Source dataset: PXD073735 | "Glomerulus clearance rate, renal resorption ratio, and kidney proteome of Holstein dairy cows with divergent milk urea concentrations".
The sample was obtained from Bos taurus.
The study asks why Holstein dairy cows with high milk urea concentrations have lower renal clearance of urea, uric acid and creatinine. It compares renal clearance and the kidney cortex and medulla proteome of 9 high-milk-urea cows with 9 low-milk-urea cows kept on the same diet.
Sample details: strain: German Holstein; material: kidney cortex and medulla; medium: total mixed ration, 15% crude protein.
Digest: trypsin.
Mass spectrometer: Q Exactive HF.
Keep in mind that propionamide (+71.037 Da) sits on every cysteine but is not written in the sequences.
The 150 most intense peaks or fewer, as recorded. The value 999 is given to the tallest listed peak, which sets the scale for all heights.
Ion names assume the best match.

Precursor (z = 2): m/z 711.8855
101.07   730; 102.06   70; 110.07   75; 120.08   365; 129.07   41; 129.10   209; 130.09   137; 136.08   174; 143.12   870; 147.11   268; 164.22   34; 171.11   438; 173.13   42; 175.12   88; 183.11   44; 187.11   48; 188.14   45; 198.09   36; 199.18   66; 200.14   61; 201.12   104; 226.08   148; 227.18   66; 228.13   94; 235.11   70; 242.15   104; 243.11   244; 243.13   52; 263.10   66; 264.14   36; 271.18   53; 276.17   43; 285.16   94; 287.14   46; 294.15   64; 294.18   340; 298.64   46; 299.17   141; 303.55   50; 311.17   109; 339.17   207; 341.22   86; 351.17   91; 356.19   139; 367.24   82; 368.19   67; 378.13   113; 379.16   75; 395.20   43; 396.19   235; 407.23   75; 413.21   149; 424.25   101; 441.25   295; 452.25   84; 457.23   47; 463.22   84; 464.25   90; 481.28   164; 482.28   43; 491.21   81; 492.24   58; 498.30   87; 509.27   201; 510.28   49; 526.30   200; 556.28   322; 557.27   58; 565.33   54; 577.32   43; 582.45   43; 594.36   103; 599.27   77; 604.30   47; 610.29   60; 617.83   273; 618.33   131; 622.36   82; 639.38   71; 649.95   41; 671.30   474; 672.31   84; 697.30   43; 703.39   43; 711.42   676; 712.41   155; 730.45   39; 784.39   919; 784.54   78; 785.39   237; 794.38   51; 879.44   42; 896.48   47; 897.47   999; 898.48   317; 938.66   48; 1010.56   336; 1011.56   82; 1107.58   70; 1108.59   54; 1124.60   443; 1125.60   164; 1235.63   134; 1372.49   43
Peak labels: 897.47 y7; 784.39 y6; 143.12 a2; 101.07 imm Q; 671.30 y5; 1124.60 y9; 171.11 b2; 120.08 imm F; 294.18 y2; 1010.56 y8; 556.28 y4; 898.48 y7+i; 441.25 y3; 617.83 y10-H2O^2; 147.11 y1; 243.11 internal-QN; 785.39 y6+i; 396.19 b4-NH3; 129.10 y1-H2O; 509.27 b5-NH3; 526.30 b5; 1125.60 y9+i; 413.21 b4; 299.17 b3; 356.19 internal-LQN; 130.09 y1-NH3; 1235.63 y10-NH3; 618.33 y10-H2O^2+i; 378.13 internal-DDF; 242.15 internal-LQ; 228.13 internal-NL; 498.30 a5; 341.22 internal-NLL; 672.31 y5+i; 1011.56 y8+i; 622.36 b6-NH3; 491.21 internal-LDDF; 639.38 b6; 235.11 internal-DF-CO; 1107.58 y9-NH3; 199.18 internal-LL-CO; 227.18 internal-LL; 263.10 internal-DF; 200.14 internal-NL-CO; 557.27 y4+i; 1108.59 y9-NH3+i; 271.18 a3; 510.28 b5-NH3+i; 457.23 internal-LLDD; 276.17 y2-H2O; 395.20 b4-H2O
Possible peptides:
1. GLQNLLLDDFFK - secure, 99%
Modified residues: none | Molecular formula: C67H103N15O19 | Mass error: +0.7 ppm | Share of listed intensity explained: 72% | Bonds covered: 10 of 11 | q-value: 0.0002 | Precursor neutral mass: 1421.756 Da